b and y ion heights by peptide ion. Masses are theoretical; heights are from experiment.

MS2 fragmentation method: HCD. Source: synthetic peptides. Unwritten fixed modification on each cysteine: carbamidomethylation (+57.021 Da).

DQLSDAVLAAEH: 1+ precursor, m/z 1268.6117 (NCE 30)
```text
156.077 | 909 = y(1)
244.093 | 509 = b(2)
285.119 | 240 = y(2)
356.156 | 599 = y(3)
427.194 | 989 = y(4)
444.209 | 150 = b(4)
540.278 | 999 = y(5)
630.273 | 829 = b(6)
710.383 | 230 = y(7)
729.341 | 649 = b(7)
825.410 | 330 = y(8)
913.463 | 200 = b(9)
```

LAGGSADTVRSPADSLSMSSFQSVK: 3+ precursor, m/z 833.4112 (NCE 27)
```text
147.113 | 65 = y(1)
185.128 | 282 = b(2)
242.150 | 87 = b(3)
299.171 | 43 = b(4)
333.213 | 43 = y(3)
461.272 | 43 = y(4)
572.267 | 43 = b(7)
608.340 | 43 = y(5)
649.820 | 43 = b(14)^2
693.336 | 87 = b(15)^2
693.832 | 43 = y(13)^2
695.372 | 130 = y(6)
742.359 | 43 = y(14)^2
782.404 | 304 = y(7)
793.394 | 65 = b(17)^2
863.925 | 87 = y(16)^2
913.445 | 282 = y(8)
963.983 | 195 = y(18)^2
1000.477 | 673 = y(9)
1015.517 | 87 = b(11)
1021.497 | 369 = y(19)^2
1057.015 | 261 = y(20)^2
1100.531 | 195 = y(21)^2
1113.561 | 65 = y(10)
1129.042 | 130 = y(22)^2
1157.553 | 999 = y(23)^2
1193.071 | 282 = y(24)^2
1200.593 | 195 = y(11)
1298.634 | 43 = b(14)
1315.620 | 87 = y(12)
1385.666 | 65 = b(15)
1386.657 | 43 = y(13)
1498.750 | 43 = b(16)
```

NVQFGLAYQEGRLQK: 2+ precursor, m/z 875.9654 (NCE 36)
```text
147.113 | 50 = y(1)
214.119 | 559 = b(2)
275.171 | 50 = y(2)
342.177 | 679 = b(3)
388.255 | 50 = y(3)
489.246 | 70 = b(4)
511.275 | 40 = y(8)^2
544.357 | 40 = y(4)
546.267 | 60 = b(5)
546.793 | 20 = y(9)^2
601.378 | 410 = y(5)
603.336 | 40 = y(10)^2
631.846 | 40 = y(11)^2
659.351 | 40 = b(6)
705.380 | 80 = y(12)^2
730.421 | 300 = y(6)
769.410 | 40 = y(13)^2
858.479 | 420 = y(7)
893.452 | 150 = b(8)
1021.543 | 789 = y(8)
1092.580 | 959 = y(9)
1150.553 | 10 = b(10)
1205.664 | 270 = y(10)
1262.685 | 999 = y(11)
1363.675 | 30 = b(12)
1409.754 | 699 = y(12)
1537.812 | 160 = y(13)
```

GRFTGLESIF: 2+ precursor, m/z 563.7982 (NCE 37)
```text
166.086 | 516 = y(1)
214.130 | 33 = b(2)
279.170 | 77 = y(2)
316.679 | 22 = b(6)^2
424.717 | 22 = b(8)^2
462.246 | 33 = b(4)
519.267 | 230 = b(5)
632.352 | 439 = b(6)
761.394 | 724 = b(7)
848.426 | 999 = b(8)
961.510 | 110 = b(9)
```

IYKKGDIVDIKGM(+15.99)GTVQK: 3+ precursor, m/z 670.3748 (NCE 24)
```text
489.276 | 999 = y(9)^2
637.379 | 200 = b(11)^2
736.366 | 400 = y(7)
738.890 | 400 = y(14)^2
739.408 | 200 = b(13)^2
802.937 | 599 = y(15)^2
866.985 | 400 = y(16)^2
1032.572 | 400 = b(9)
```

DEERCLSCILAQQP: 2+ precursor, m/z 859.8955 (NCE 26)
```text
116.071 | 300 = y(1)
244.129 | 380 = y(2)
372.188 | 120 = y(3)
443.225 | 140 = y(4)
525.703 | 230 = b(8)^2
530.221 | 60 = b(4)
556.309 | 60 = y(5)
582.245 | 739 = b(9)^2
638.787 | 629 = b(10)^2
674.305 | 519 = b(11)^2
738.334 | 230 = b(12)^2
802.364 | 999 = b(13)^2
803.335 | 270 = b(6)
890.367 | 180 = b(7)
1050.398 | 280 = b(8)
1163.482 | 839 = b(9)
1276.566 | 889 = b(10)
1347.603 | 599 = b(11)
1475.662 | 260 = b(12)
```

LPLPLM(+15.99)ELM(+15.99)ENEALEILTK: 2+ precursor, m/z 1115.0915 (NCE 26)
```text
147.113 | 22 = y(1)
211.144 | 152 = b(2)
248.160 | 152 = y(2)
324.228 | 109 = b(3)
361.245 | 195 = y(3)
421.281 | 43 = b(4)
474.329 | 152 = y(4)
534.365 | 65 = b(5)
603.371 | 87 = y(5)
681.400 | 43 = b(6)
716.455 | 43 = y(6)
787.492 | 65 = y(7)
810.443 | 43 = b(7)
916.535 | 22 = y(8)
923.527 | 65 = b(8)
953.481 | 999 = y(16)^2
1010.023 | 174 = y(17)^2
1030.578 | 87 = y(9)
1058.549 | 130 = y(18)^2
1070.562 | 43 = b(9)
1159.620 | 65 = y(10)
1199.605 | 43 = b(10)
1306.656 | 87 = y(11)
1419.740 | 43 = y(12)
1442.691 | 22 = b(12)
1513.728 | 43 = b(13)
1548.783 | 65 = y(13)
1695.818 | 22 = y(14)
1755.854 | 43 = b(15)
1868.938 | 22 = b(16)
1905.955 | 43 = y(16)
```